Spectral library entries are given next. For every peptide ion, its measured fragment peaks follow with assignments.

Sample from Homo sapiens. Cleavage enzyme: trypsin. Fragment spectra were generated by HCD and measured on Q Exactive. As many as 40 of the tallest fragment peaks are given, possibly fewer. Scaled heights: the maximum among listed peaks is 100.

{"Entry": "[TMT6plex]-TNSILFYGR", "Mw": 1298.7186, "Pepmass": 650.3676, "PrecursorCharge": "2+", "peakList": [[1145.6067, 100], [230.1700, 48, "whole tag"], [758.4601, 43, "b5"], [175.1190, 38, "y1"], [248.1806, 37], [645.3770, 36, "b4"], [716.3762, 25], [532.2914, 25, "b3"], [120.0810, 24, "immonium F"], [136.0757, 19, "immonium Y"], [905.5262, 14, "b6"], [376.2749, 14], [158.0924, 14, "y1-17"], [331.2183, 13, "b1"], [588.3157, 12], [969.5146, 12, "y8"], [617.3813, 11, "a4"], [583.3405, 11], [378.1761, 11, "y3-17"], [1070.5640, 10], [655.3552, 10, "y5"], [1127.5941, 10], [900.5019, 10], [459.2767, 9], [872.4466, 9], [504.2986, 8, "a3"], [855.4733, 8, "y7"], [660.3679, 8], [829.4597, 8], [173.1496, 7], [283.1438, 7], [542.2725, 7, "y4"], [215.1137, 7, "y2-17"], [628.3535, 7, "b4-17"], [605.3459, 7], [186.1529, 7], [589.3289, 7], [395.2047, 7, "y3"], [445.2603, 7, "b2"], [877.5323, 6, "a6"]]}
Estimated probability: 99%

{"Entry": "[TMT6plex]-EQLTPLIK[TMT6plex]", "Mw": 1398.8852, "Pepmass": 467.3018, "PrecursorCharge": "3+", "peakList": [[487.2714, 100, "b2"], [489.3596, 75, "y2"], [376.2756, 74, "y1"], [230.1701, 40, "whole tag"], [600.3557, 40, "b3"], [699.4967, 37, "y4"], [359.2126, 31, "b1"], [183.1492, 30, "PL-28 internal"], [602.4440, 28, "y3"], [572.3608, 21, "a3"], [506.2844, 20], [701.4031, 20, "b4"], [643.3615, 17], [714.3985, 16], [211.1442, 16, "PL internal"], [683.3928, 15, "b4-18"], [459.2769, 14, "a2"], [363.1983, 13], [376.2402, 12], [475.3441, 11], [657.3745, 10], [175.1190, 10], [566.3216, 9], [248.1809, 9], [429.2465, 9], [565.8210, 9], [601.3450, 9], [351.2054, 7], [433.2971, 7], [331.2180, 7, "a1"], [673.4097, 6, "a4"], [574.4128, 6], [120.0810, 6], [476.2819, 6], [343.2541, 6], [201.1234, 5], [579.8176, 5], [152.1070, 5], [687.4035, 5], [342.6911, 5]]}
Estimated probability: 99%